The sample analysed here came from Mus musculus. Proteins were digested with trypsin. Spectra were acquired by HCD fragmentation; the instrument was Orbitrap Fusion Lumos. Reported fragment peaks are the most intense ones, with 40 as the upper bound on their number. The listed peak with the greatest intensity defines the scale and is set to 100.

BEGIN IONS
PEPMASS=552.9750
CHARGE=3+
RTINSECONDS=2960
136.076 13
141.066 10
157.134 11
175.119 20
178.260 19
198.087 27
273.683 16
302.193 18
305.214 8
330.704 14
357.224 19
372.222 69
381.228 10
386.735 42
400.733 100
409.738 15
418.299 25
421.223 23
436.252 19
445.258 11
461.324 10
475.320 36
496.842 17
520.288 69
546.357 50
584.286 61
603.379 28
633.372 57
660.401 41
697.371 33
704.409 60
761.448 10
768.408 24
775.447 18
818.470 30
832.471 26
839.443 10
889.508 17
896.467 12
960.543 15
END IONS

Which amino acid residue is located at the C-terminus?
That is arginine (R).

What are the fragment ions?
m/z 175.119: y1 +R
m/z 421.223: y3 +VM(ox)
m/z 584.286: y4 +Y
m/z 697.371: y5 +L
m/z 768.408: y6 +A
m/z 839.443: y7 +A
m/z 896.467: y8 +G
m/z 418.299: b1 +(tmtpro)-I
m/z 475.320: b2 +G
m/z 546.357: b3 +A
m/z 603.379: b4 +G
m/z 660.401: b5 +G
m/z 761.448: b6 +T
m/z 818.470: b7 +G
m/z 889.508: b8 +A
m/z 960.543: b9 +A
m/z 357.224: y3-64
m/z 520.288: y4-64
m/z 633.372: y5-64
m/z 704.409: y6-64
m/z 775.447: y7-64
m/z 832.471: y8-64
m/z 136.076: immonium Y
m/z 305.214: tag ion

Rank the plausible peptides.
1) (tmtpro)-IGAGGTGAALYVM(ox)R, probability 99%

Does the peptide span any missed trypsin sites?
No.